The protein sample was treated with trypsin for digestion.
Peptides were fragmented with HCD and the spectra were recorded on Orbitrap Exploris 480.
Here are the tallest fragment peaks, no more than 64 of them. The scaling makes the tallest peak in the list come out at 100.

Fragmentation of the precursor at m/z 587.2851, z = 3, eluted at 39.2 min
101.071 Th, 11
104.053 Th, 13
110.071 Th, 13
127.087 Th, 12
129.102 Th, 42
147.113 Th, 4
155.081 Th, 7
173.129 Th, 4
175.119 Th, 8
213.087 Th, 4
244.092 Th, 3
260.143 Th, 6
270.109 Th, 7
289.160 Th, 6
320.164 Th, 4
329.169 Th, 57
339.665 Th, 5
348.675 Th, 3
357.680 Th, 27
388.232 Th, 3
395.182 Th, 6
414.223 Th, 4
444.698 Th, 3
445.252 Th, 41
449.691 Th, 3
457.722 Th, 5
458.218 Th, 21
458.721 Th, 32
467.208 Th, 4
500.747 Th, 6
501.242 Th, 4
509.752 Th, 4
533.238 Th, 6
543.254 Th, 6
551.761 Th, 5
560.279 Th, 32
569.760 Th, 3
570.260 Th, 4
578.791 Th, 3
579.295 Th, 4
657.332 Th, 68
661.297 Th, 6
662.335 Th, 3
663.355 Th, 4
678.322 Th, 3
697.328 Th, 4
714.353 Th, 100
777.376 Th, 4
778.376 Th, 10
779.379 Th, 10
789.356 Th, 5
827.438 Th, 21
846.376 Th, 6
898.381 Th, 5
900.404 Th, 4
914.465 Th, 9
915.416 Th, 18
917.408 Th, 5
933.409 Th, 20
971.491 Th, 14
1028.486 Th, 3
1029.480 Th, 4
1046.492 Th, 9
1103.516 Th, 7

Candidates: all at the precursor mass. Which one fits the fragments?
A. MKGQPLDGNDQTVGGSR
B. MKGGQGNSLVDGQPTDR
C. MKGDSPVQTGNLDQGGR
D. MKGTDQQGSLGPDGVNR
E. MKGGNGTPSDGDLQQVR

D, MKGTDQQGSLGPDGVNR.

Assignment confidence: 0.98
Peak labels: 101.071 imm. Q, 104.053 imm. M, 127.087 internal GP-CO, 155.081 internal GP, 175.119 y1, 213.087 internal PD, 244.092 internal DQ, 260.143 b2, 270.109 internal GPD, 289.160 y2, 320.164 y6-H2O(2+), 329.169 y6(2+), 348.675 y7-H2O(2+), 357.680 y7(2+), 388.232 y3, 395.182 b7(2+), 414.223 y8(2+), 445.252 y4, 467.208 b9(2+), 533.238 b5, 543.254 y5-NH3, 560.279 y5, 657.332 y6, 661.297 b6, 697.328 y7-NH3, 714.353 y7, 789.356 b7, 827.438 y8, 846.376 b8, 914.465 y9, 933.409 b9, 971.491 y10, 1028.486 b10-H2O, 1046.492 b10, 1103.516 b11